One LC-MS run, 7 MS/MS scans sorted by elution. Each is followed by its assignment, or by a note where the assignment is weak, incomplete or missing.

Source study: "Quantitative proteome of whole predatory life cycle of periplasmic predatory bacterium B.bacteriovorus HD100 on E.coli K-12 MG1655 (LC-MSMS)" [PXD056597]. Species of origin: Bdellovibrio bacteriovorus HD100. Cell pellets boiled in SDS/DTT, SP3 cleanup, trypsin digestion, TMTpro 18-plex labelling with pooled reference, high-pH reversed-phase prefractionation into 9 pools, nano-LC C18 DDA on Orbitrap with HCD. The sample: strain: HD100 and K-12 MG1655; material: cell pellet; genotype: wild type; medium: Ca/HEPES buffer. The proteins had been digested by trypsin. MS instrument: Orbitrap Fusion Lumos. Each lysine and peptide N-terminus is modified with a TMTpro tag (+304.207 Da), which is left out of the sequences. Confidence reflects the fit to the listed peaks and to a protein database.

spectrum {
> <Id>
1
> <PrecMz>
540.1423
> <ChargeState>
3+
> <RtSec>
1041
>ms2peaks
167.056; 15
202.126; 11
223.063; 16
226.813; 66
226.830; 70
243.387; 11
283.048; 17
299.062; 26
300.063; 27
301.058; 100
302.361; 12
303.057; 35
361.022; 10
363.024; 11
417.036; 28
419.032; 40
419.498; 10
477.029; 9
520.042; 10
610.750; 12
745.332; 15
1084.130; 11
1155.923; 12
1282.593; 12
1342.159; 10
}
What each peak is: none
Plausible peptides: unidentified

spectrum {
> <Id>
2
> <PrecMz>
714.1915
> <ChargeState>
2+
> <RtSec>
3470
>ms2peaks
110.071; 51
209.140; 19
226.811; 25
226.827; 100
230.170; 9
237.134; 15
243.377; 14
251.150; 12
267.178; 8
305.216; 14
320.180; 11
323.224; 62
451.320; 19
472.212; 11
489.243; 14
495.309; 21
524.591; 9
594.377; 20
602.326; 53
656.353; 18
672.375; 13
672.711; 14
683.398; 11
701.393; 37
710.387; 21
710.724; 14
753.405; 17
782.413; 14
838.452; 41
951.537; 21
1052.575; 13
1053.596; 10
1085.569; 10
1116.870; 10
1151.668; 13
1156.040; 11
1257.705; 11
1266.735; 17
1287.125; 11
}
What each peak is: none
Plausible peptides: no reliable match

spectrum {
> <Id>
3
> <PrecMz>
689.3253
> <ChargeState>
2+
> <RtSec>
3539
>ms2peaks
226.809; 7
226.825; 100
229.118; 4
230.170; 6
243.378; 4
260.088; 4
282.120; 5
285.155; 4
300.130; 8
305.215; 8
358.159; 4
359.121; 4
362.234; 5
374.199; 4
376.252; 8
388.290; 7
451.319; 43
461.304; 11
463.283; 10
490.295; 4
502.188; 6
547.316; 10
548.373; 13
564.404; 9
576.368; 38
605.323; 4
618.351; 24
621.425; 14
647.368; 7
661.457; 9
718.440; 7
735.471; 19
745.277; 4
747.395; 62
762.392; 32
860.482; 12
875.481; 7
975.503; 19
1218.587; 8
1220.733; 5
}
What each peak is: none
Plausible peptides: no reliable match

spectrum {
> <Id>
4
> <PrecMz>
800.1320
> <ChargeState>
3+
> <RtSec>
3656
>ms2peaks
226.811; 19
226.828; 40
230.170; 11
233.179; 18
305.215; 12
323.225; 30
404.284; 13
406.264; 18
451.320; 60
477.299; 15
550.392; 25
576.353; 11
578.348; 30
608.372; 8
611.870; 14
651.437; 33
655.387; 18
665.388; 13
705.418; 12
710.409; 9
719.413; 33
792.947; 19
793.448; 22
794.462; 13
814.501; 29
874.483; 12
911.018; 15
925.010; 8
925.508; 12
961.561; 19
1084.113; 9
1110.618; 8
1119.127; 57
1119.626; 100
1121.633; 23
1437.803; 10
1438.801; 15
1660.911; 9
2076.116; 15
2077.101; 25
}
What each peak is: whole tag = 305.22 | y(1) = 451.32 | y(2) = 550.39 | y(3) = 651.44 | b(9)++ = 792.95 | b(9)++ isotope = 793.45 | precursor-NH3+++ = 794.46 | y(4) = 814.50 | b(10)++ = 874.48 | b(11)++ = 925.01 | b(11)++ isotope = 925.51 | b(4)-NH3 = 1110.62
Plausible peptides: {"M(ox)NKEIATATYTVK": "70%", "another sequence or form": "30%"}

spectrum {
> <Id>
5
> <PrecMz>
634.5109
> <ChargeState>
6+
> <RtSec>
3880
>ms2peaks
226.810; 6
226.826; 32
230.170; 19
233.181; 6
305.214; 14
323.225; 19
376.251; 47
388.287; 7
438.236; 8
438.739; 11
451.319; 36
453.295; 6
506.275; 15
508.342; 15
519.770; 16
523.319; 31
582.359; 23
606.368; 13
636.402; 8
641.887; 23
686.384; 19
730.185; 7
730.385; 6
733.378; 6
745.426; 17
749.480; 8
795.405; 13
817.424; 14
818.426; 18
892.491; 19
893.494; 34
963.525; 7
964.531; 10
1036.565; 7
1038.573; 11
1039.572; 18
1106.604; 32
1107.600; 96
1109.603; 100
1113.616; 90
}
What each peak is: none
Plausible peptides: unassigned

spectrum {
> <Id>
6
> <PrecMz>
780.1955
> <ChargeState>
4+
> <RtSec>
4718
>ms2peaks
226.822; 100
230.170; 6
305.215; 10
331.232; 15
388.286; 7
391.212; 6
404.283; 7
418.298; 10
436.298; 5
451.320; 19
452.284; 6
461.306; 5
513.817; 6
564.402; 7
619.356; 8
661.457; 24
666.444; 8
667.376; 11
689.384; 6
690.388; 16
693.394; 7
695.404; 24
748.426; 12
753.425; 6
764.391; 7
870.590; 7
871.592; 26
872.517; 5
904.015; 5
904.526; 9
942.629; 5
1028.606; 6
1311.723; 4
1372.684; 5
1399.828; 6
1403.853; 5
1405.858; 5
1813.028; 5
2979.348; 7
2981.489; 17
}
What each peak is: none
Plausible peptides: no reliable match

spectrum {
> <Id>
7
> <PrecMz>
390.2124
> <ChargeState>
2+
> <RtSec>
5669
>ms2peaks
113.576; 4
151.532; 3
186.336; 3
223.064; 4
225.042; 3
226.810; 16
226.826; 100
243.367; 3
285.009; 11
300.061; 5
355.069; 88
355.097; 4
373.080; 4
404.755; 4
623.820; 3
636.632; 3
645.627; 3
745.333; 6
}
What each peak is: none
Plausible peptides: no confident match